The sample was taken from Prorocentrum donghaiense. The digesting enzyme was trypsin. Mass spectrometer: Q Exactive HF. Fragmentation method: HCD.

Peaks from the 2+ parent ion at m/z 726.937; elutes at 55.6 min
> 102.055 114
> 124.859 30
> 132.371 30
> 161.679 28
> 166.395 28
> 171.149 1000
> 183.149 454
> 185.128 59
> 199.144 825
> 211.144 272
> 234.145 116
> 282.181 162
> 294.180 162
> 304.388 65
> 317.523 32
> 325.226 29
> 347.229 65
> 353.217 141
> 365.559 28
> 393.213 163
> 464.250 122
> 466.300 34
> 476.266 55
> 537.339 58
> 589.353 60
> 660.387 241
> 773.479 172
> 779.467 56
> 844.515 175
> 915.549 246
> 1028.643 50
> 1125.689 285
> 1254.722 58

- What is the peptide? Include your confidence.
  VVEPLAAIALELSK (99%)

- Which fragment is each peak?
  102.055 -> immonium E; 171.149 -> a2; 183.149 -> internal PL-CO; 185.128 -> internal LA; 199.144 -> b2; 211.144 -> internal PL; 234.145 -> y2; 282.181 -> internal PLA; 347.229 -> y3; 353.217 -> internal PLAA; 466.300 -> internal PLAAI; 476.266 -> y4; 537.339 -> internal PLAAIA; 589.353 -> y5; 660.387 -> y6; 773.479 -> y7; 844.515 -> y8; 915.549 -> y9; 1028.643 -> y10; 1125.689 -> y11; 1254.722 -> y12

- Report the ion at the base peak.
  The ion a2 accounts for m/z 171.149: the first 2 residues (VV), charge 1+, minus CO.

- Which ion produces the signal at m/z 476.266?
  It is y4 at m/z 476.266: the last 4 residues (ELSK), charge 1+.

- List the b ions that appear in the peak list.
  b2.

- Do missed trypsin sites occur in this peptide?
  No missed sites.